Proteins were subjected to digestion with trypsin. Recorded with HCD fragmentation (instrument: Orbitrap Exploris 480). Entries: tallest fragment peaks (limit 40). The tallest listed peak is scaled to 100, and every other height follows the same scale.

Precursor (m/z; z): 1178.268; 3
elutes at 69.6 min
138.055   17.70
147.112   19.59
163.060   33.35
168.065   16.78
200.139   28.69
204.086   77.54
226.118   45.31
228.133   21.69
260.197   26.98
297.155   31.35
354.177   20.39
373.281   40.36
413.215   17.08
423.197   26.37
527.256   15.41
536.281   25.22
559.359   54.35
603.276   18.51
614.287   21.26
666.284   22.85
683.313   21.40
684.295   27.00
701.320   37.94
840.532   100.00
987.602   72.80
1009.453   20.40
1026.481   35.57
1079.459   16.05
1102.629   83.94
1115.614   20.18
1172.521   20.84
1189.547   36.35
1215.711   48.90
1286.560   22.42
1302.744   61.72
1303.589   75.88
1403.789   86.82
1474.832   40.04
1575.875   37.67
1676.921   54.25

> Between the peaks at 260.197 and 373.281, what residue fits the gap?
It works out to 113.084, which fits leucine or isoleucine (L/I) (residue mass 113.084).

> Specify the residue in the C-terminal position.
Lysine, written K.

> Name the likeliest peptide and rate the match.
  NIGQNSSPDIYNPQAGSITTATSLDFPALWLLK: 99%

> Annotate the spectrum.
147.112 y1 | 200.139 a2 | 226.118 internal PQ | 228.133 b2 | 260.197 y2 | 297.155 internal PQA | 354.177 internal PQAG | 373.281 y3 | 413.215 b4 | 527.256 b5 | 559.359 y4 | 603.276 internal PDIYN | 614.287 b6 | 683.313 b7-H2O | 684.295 b7-NH3 | 701.320 b7 | 840.532 y7 | 987.602 y8 | 1009.453 b10-NH3 | 1026.481 b10 | 1102.629 y9 | 1115.614 y21 2+ | 1172.521 b11-NH3 | 1189.547 b11 | 1215.711 y10 | 1286.560 b12-NH3 | 1302.744 y11 | 1303.589 b12 | 1403.789 y12 | 1474.832 y13 | 1575.875 y14 | 1676.921 y15

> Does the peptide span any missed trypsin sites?
No site was missed.

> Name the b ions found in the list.
b2, b4, b5, b6, b7, b10, b11 and b12.

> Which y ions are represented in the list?
y1, y2, y3, y4, y7, y8, y9, y10, y11, y12, y13, y14, y15 and y21.

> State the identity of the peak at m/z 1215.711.
At m/z 1215.711 the ion is y10, which denotes the last 10 residues (LDFPALWLLK), charge 1+.